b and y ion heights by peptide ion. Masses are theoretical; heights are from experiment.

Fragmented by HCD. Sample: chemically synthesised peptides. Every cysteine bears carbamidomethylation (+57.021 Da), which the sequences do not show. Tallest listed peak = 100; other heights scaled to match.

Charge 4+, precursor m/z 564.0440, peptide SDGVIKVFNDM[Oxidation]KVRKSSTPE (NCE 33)
148.0604|18 (y(1))
203.0663|4 (b(2))
245.1132|100 (y(2))
260.0877|13 (b(3))
346.1609|4 (y(3))
359.1561|2 (b(4))
472.2402|1 (b(5))
516.2958|2 (y(9)^2)
589.8135|7 (y(10)^2)
594.6453|6 (y(15)^3)
600.3351|5 (b(6))
632.3400|2 (y(16)^3)
636.6718|2 (b(17)^3)
647.3270|2 (y(11)^2)
665.3629|3 (y(17)^3)
670.3543|3 (b(18)^3)
684.3700|2 (y(18)^3)
704.3484|8 (y(12)^2)
777.8827|12 (y(13)^2)
804.4210|3 (y(7))
827.4169|11 (y(14)^2)
891.4644|11 (y(15)^2)
903.4894|4 (y(8))

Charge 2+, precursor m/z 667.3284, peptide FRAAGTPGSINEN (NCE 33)
133.0608|18 (y(1))
262.1034|10 (y(2))
304.1768|7 (b(2))
351.1901|2 (b(7)^2)
375.2139|3 (b(3))
376.1463|19 (y(3))
379.7008|3 (b(8)^2)
423.2169|13 (b(9)^2)
446.2510|10 (b(4))
479.7589|3 (b(10)^2)
489.2303|3 (y(4))
503.2725|10 (b(5))
536.7803|5 (b(11)^2)
601.3016|23 (b(12)^2)
604.3202|100 (b(6))
701.3729|1 (b(7))
730.3366|30 (y(7))
758.3944|19 (b(8))
845.4265|52 (b(9))
958.5105|42 (b(10))
1072.5535|26 (b(11))
1201.5961|6 (b(12))

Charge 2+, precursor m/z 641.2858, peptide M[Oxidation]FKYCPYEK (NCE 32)
147.1128|56 (y(1))
276.1554|33 (y(2))
295.1111|27 (b(2))
373.6537|12 (b(5)^2)
422.1800|7 (b(6)^2)
423.2061|11 (b(3))
439.2187|12 (y(3))
494.2339|29 (y(7)^2)
536.2715|100 (y(4))
567.7681|12 (y(8)^2)
586.2694|13 (b(4))
696.3021|44 (y(5))
746.3000|42 (b(5))
859.3655|97 (y(6))
987.4604|65 (y(7))
1006.4161|8 (b(7))
1134.5288|14 (y(8))

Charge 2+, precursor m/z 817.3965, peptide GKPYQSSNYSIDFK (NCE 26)
147.1128|4 (y(1))
186.1237|11 (b(2))
294.1812|21 (y(2))
409.2082|9 (y(3))
609.3243|4 (y(5))
724.8383|100 (y(12)^2)
772.3876|2 (y(6))
973.4625|4 (y(8))
1060.4945|17 (y(9))
1188.5531|11 (y(10))
1340.6117|11 (b(12))
1351.6165|4 (y(11))
1448.6692|15 (y(12))

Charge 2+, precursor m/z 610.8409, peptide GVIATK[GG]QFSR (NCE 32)
157.0972|10 (b(2))
175.1190|8 (y(1))
262.1510|11 (y(2))
270.1812|23 (b(3))
341.2183|4 (b(4))
390.2116|4 (y(5)^2)
409.2194|10 (y(3))
440.7354|14 (y(6)^2)
442.2660|3 (b(5))
476.2540|11 (y(7)^2)
523.7851|12 (b(9)^2)
532.7960|11 (y(8)^2)
537.2780|24 (y(4))
582.3302|2 (y(9)^2)
779.4158|26 (y(5))
880.4636|67 (y(6))
951.5007|100 (y(7))
1046.5629|2 (b(9))
1064.5847|26 (y(8))

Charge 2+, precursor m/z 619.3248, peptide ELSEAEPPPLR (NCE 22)
175.1190|2 (y(1))
243.1339|8 (b(2))
290.1843|3 (y(5)^2)
330.1660|2 (b(3))
385.2558|2 (y(3))
459.2086|4 (b(4))
482.3085|6 (y(4))
498.2614|5 (y(9)^2)
530.2457|8 (b(5))
579.3613|100 (y(5))
659.2883|20 (b(6))
708.4039|19 (y(6))
756.3410|1 (b(7))
779.4410|14 (y(7))
908.4836|4 (y(8))
995.5156|12 (y(9))

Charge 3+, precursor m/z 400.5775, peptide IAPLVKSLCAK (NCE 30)
147.1128|20 (y(1))
185.1284|40 (b(2))
218.1499|9 (y(2))
282.1812|9 (b(3))
353.6995|9 (y(6)^2)
378.1806|17 (y(3))
403.2336|13 (y(7)^2)
459.7757|26 (y(8)^2)
491.2646|10 (y(4))
508.3021|100 (y(9)^2)
543.8206|37 (y(10)^2)
578.2966|49 (y(5))
706.3916|56 (y(6))
805.4600|53 (y(7))
918.5441|22 (y(8))
1015.5969|1 (y(9))